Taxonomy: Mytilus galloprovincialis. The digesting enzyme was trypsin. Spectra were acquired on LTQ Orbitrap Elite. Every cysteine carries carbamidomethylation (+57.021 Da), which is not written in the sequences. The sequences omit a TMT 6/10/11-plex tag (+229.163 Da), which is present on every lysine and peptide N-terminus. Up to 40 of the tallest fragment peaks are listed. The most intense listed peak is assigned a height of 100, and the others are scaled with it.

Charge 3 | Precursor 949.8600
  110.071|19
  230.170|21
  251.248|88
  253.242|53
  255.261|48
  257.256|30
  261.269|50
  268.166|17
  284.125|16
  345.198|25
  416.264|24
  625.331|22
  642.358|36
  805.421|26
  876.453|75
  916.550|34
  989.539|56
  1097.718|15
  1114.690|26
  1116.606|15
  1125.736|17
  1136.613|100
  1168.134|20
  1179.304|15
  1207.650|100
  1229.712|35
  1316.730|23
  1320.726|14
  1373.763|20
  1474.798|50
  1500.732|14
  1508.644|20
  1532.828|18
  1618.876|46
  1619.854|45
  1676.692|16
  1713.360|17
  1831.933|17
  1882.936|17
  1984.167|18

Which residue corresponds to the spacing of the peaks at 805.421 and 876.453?
Gap 71.032: alanine (A), residue mass 71.037.

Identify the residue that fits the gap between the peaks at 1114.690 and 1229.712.
They sit 115.022 apart, and that matches aspartate (D) (residue mass 115.027).

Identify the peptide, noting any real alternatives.
1. DVKDVVDSGPGLAFIAYPEGIAR: 0.99

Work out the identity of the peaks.
y4 (416.264); y6 +PE (642.358); y7 +Y (805.421); y8 +A (876.453); y9 +I (989.539); y10 +F (1136.613); y11 +A (1207.650); y12 +L (1320.726); y14 +PG (1474.798); y16 +SG (1618.876); b1 +D (345.198); b4 +VKD (916.550); b6 +VV (1114.690); b7 +D (1229.712); b8 +S (1316.730); b9 +G (1373.763); y6-NH3 (625.331); internal PGL (268.166); internal PEG (284.125); intact tag (230.170)

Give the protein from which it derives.
Transporter (MGAL_10B035031, A0A8B6HP71), residues 481 to 503.

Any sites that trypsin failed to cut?
The count is 1, after K3.

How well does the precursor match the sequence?
Calculation gives m/z 949.8601, hence an error of -0.1 ppm.

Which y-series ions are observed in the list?
y4, y6, y7, y8, y9, y10, y11, y12, y14 and y16.